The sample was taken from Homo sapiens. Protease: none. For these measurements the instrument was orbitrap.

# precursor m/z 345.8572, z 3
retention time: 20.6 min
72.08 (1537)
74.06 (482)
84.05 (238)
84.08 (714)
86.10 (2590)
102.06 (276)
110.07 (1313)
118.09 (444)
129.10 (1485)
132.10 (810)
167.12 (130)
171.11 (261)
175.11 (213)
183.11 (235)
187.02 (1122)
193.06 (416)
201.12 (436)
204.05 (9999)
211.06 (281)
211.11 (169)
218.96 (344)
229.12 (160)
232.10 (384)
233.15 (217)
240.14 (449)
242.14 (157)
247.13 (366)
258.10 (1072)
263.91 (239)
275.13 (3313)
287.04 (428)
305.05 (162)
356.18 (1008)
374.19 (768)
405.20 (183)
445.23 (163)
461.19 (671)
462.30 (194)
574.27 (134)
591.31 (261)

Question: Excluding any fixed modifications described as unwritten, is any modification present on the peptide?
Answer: The answer is no.

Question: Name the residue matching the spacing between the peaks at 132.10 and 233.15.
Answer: Gap 101.05: threonine (T), residue mass 101.05.

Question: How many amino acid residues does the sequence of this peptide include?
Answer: Length: 9 residues.

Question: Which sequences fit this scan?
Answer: HHVAEKTTL
Reliability: very strong, 99%

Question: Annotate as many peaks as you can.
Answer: 74.06 Imm-T | 84.05 Imm-E-18 | 84.08 Imm-K-17 | 86.10 Imm-L/I | 102.06 Imm-E | 110.07 Imm-H | 132.10 y1 | 233.15 y2 | 247.13 a2 | 275.13 b2 | 356.18 b3-18 | 374.19 b3 | 445.23 b4 | 462.30 y4 | 574.27 b5